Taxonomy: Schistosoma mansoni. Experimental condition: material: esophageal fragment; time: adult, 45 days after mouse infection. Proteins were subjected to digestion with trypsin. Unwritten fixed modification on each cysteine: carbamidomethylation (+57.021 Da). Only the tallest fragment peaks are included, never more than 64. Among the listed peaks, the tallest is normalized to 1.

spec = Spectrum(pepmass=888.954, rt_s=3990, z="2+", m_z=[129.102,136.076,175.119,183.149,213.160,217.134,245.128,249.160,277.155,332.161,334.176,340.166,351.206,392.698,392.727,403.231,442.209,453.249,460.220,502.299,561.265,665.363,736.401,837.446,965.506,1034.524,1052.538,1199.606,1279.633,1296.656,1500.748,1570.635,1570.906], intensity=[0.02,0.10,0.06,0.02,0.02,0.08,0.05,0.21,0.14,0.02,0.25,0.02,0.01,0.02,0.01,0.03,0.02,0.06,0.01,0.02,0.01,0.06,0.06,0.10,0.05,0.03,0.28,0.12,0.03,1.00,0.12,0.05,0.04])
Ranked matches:
- IYGFPFSQTAYVVER	almost certain, 99%
Modified residues: none
Molecular formula: C85H121N19O23
Theoretical neutral mass: 1775.8883 Da
Protein match: Dynein light intermediate chain (A0A3Q0KLQ5)
Residues: 327-341
Taxon: Schistosoma mansoni
Measured neutral mass: 1775.893 Da
Residues the ladder does not order: I1-Y2, V13-E14
Matched peaks: 136.076 [imm(Y)]; 175.119 [y1]; 217.134 [int(FP-CO)]; 245.128 [int(FP)]; 249.160 [a2]; 277.155 [b2]; 332.161 [int(PFS)]; 334.176 [b3]; 403.231 [y3]; 460.220 [int(PFSQ)]; 502.299 [y4]; 561.265 [int(PFSQT)]; 665.363 [y5]; 736.401 [y6]; 837.446 [y7]; 965.506 [y8]; 1034.524 [y9-H2O]; 1052.538 [y9]; 1199.606 [y10]; 1279.633 [y11-NH3]; 1296.656 [y11]; 1500.748 [y13]